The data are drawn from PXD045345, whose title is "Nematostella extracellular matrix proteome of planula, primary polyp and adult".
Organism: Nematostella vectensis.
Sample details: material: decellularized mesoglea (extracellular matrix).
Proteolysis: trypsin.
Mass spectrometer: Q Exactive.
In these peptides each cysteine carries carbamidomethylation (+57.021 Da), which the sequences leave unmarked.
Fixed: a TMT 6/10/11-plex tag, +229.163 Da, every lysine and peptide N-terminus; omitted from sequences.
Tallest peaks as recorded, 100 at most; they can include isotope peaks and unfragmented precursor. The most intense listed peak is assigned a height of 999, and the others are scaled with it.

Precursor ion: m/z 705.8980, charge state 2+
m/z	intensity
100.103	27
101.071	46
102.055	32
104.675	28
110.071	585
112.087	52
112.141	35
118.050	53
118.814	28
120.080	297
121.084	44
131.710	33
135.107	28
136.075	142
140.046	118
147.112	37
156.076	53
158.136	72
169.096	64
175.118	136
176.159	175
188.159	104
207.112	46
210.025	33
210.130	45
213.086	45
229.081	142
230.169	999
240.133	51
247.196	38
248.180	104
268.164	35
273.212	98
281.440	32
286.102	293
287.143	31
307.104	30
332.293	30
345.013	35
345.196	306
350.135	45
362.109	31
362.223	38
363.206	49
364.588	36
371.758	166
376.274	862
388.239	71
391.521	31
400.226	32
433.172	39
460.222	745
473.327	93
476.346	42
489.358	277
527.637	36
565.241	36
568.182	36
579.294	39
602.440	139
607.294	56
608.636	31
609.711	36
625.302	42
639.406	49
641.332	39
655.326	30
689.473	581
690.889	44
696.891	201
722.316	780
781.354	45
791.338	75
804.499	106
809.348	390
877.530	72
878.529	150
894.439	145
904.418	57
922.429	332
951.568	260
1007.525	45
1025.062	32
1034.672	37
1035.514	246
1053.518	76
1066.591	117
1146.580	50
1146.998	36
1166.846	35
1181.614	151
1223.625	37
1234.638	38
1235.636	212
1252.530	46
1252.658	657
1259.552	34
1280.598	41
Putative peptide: DDFDSLLK
Confidence: almost certain
Theoretical neutral mass: 1409.7808 Da | Error: +0.5 ppm | Intensity explained: 56% | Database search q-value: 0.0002 | Observed mass: 1409.781 Da
Peak assignments: 376.274 (y1+), 489.358 (y2+), 602.440 (y3+), 689.473 (y4+), 804.499 (y5+), 951.568 (y6+), 1066.591 (y7+), 345.196 (b1+), 460.222 (b2+), 607.294 (b3+), 722.316 (b4+), 809.348 (b5+), 922.429 (b6+), 1035.514 (b7+), 791.338 (b5-H2O+), 904.418 (b6-H2O+), 579.294 (a3+), 781.354 (a5+), 894.439 (a6+), 1007.525 (a7+), 696.891 (prec-H2O++), 350.135 (internal-FDS), 120.080 (immonium F), 230.169 (intact tag), 121.084 (immonium F iso1)